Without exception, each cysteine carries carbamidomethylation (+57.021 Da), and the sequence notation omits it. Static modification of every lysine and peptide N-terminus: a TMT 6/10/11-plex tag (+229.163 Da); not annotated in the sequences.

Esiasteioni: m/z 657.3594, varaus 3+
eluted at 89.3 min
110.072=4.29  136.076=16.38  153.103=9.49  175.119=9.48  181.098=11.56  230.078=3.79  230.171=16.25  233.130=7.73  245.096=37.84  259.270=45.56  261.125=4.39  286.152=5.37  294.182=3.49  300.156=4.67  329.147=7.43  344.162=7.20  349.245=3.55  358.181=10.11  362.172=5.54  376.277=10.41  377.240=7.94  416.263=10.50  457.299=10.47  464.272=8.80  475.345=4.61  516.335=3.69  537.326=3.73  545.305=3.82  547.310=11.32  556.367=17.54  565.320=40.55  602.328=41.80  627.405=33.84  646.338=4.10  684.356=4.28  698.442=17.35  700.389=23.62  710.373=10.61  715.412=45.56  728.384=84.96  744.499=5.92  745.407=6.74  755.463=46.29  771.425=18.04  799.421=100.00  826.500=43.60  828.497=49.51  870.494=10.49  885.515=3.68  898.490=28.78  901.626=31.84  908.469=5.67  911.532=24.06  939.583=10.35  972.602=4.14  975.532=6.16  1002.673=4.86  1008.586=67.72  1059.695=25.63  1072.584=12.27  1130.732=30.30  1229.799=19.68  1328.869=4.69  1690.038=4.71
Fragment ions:
* 175.119 = y1
* 416.263 = y3
* 545.305 = y4
* 602.328 = y5
* 715.412 = y6
* 828.497 = y7
* 975.532 = y8
* 1072.584 = y9
* 377.240 = b1
* 464.272 = b2
* 565.320 = b3
* 728.384 = b4
* 799.421 = b5
* 898.490 = b6
* 286.152 = y2-NH3
* 911.532 = y8-CH4SO
* 1008.586 = y9-CH4SO
* 547.310 = b3-H2O
* 710.373 = b4-H2O
* 349.245 = a1
* 537.326 = a3
* 700.389 = a4
* 771.425 = a5
* 870.494 = a6
* 245.096 = internal-PM[Oxidation]
* 300.156 = internal-IGE
* 358.181 = internal-PM[Oxidation]I
* 136.076 = imm. Y
* 230.171 = whole tag
Peptide call: FSTYAVPM[Oxidation]IIGEIQR [0.99]
From protein: RNA polymerase sigma-F factor (sigF, P07860)
Position in protein: 85-99
Observed mass: 1969.056 Da
Order not shown by the fragments: I13-Q14

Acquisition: Origin (species): Bacillus subtilis PY79. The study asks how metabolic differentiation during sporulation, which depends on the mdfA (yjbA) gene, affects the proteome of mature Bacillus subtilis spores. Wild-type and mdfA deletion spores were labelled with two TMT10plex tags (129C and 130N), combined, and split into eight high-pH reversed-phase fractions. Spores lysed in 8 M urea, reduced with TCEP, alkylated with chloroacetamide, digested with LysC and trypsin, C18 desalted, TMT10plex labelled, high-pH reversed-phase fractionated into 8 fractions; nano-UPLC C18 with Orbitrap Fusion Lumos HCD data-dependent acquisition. Recorded for this sample: strain: PY79; material: mature spores; extract: high pH reversed-phase peptide fraction; fraction: 6. The proteins had been digested by trypsin.